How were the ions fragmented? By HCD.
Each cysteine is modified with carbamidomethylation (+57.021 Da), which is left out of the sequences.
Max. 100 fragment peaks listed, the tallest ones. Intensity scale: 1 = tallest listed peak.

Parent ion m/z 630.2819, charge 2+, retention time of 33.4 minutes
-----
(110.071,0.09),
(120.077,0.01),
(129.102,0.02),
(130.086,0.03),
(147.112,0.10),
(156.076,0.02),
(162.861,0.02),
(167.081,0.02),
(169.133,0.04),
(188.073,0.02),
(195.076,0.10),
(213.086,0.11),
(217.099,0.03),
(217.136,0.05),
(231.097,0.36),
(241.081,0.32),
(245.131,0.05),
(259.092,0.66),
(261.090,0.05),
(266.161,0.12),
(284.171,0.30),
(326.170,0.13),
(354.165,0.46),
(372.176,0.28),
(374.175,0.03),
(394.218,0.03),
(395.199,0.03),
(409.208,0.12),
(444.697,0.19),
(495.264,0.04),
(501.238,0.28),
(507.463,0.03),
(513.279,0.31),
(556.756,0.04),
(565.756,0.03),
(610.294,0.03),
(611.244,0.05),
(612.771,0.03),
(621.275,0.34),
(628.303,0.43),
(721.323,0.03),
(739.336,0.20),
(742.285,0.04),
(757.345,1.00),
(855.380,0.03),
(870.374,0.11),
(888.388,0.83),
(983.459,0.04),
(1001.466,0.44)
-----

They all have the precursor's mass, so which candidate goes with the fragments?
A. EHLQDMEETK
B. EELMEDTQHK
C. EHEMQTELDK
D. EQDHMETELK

EELMEDTQHK, listed as B. Matched b and y ion counts: 2 for A, 12 for B, 2 for C and 2 for D.

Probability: 0.99
Peak assignments:
mz,ion
110.071,immonium H
129.102,y1-H2O
130.086,y1-NH3
147.112,y1
217.136,int LM-CO
231.097,a2
241.081,b2-H2O
245.131,int LM
259.092,b2
261.090,int ME
266.161,y2-H2O
284.171,y2
354.165,b3-H2O
372.176,b3
374.175,int ELM
394.218,y3-H2O
395.199,y3-NH3
444.697,y7^2+
495.264,y4-H2O
501.238,y8^2+
513.279,y4
556.756,y9-H2O^2+
565.756,y9^2+
610.294,y5-H2O
621.275,parent-H2O^2+
628.303,y5
739.336,y6-H2O
757.345,y6
870.374,y7-H2O
888.388,y7
983.459,y8-H2O
1001.466,y8